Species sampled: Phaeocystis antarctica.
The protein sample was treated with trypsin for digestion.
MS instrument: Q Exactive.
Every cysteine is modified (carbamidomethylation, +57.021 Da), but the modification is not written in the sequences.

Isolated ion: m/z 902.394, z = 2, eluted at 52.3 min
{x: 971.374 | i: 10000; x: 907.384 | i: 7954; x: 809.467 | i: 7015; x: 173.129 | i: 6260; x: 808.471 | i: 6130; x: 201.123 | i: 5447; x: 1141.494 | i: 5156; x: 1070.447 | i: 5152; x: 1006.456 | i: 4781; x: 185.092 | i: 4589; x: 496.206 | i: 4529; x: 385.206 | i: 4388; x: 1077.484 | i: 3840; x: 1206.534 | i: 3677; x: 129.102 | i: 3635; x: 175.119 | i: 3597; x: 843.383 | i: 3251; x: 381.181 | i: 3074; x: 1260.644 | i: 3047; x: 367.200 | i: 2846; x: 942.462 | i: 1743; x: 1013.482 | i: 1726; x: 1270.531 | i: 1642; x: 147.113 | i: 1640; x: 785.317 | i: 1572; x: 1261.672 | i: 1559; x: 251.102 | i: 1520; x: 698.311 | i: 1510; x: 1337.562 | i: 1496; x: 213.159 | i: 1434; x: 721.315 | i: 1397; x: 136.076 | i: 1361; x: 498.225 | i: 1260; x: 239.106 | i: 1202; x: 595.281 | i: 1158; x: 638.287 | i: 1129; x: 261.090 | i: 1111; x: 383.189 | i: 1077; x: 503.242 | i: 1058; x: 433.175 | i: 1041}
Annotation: y9 at 971.374, y9-CH4SO at 907.384, a2 at 173.129, b2 at 201.123, y11 at 1141.494, y10 at 1070.447, y10-CH4SO at 1006.456, y4 at 496.206, b4-H2O at 385.206, y11-CH4SO at 1077.484, y12-CH4SO at 1206.534, y1-H2O at 129.102, y3 at 381.181, y12 at 1270.531, y1 at 147.113, y7 at 785.317, y7-CH4SO at 721.315, y6 at 638.287, y5-CH4SO at 503.242, int(TMEA) at 433.175
Best hit: SITTMEAVGEM[Oxidation]AADM[Oxidation]SK (firm)
Formula: C71H122N18O30S3; Calculated mass: 1802.7736 Da; Bond coverage: 10 of 16; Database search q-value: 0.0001; Measured neutral mass: 1802.773 Da